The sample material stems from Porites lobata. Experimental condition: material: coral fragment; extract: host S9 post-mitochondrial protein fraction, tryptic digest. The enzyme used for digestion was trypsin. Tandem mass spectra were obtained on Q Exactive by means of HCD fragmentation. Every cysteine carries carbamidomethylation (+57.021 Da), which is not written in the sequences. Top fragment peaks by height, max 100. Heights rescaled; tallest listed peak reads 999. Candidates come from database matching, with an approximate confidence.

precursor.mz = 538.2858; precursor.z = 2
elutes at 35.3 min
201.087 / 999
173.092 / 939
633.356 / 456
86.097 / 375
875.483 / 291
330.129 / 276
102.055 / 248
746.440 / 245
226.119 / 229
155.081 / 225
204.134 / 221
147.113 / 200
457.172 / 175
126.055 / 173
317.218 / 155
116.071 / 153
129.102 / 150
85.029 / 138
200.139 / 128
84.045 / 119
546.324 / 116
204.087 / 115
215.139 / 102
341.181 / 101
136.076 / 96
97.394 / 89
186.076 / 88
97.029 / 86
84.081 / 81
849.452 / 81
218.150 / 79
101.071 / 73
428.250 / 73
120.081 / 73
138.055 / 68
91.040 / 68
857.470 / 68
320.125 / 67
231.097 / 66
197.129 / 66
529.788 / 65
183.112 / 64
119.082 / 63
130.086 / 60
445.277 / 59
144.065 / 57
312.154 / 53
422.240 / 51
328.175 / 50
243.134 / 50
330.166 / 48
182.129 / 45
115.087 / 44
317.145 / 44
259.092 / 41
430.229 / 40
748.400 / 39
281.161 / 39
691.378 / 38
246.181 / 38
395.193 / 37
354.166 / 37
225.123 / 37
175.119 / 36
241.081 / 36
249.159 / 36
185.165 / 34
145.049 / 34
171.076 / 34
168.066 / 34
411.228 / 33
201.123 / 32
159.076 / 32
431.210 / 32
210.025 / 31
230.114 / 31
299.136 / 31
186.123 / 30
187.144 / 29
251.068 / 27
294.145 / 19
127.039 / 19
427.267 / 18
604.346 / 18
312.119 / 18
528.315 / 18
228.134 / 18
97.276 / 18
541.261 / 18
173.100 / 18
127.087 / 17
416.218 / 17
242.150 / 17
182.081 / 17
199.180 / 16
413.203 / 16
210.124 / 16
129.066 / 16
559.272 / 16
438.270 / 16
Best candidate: AEELSTQLGK
Estimated confidence: 0.99
Also possible: none
Modified residues: none | Chemical formula: C45H78N12O18 | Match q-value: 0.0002 | Precursor neutral mass: 1074.557 Da | Order taken from the database: A1-E2
Explained peaks: 84.045 = imm(E-H2O); 84.081 = imm(K-NH3); 86.097 = imm(L/I); 101.071 = imm(Q); 102.055 = imm(E); 129.102 = y1-H2O; 130.086 = y1-NH3; 147.113 = y1; 173.092 = a2; 183.112 = int LS-H2O; 186.123 = y2-H2O; 201.087 = b2; 201.123 = int LS; 204.134 = y2; 215.139 = int EL-CO; 225.123 = int EL-H2O; 230.114 = int TQ; 231.097 = int EE-CO; 241.081 = int EE-H2O; 242.150 = int QL; 243.134 = int EL; 259.092 = int EE; 299.136 = int STQ-H2O; 312.119 = b3-H2O; 312.154 = int ELS-H2O; 317.145 = int STQ; 317.218 = y3; 330.129 = b3; 330.166 = int ELS; 427.267 = y4-H2O; 428.250 = y4-NH3; 430.229 = int LSTQ; 431.210 = int ELST; 445.277 = y4; 528.315 = y5-H2O; 546.324 = y5; 633.356 = y6; 746.440 = y7; 857.470 = y8-H2O; 875.483 = y8
Further peaks fit a co-eluting peptide: QVTGSMAGVVK [z=2] - 228.134 = b2; 246.181 = y2; 604.346 = y6; 691.378 = y7; 748.400 = y8; 849.452 = y9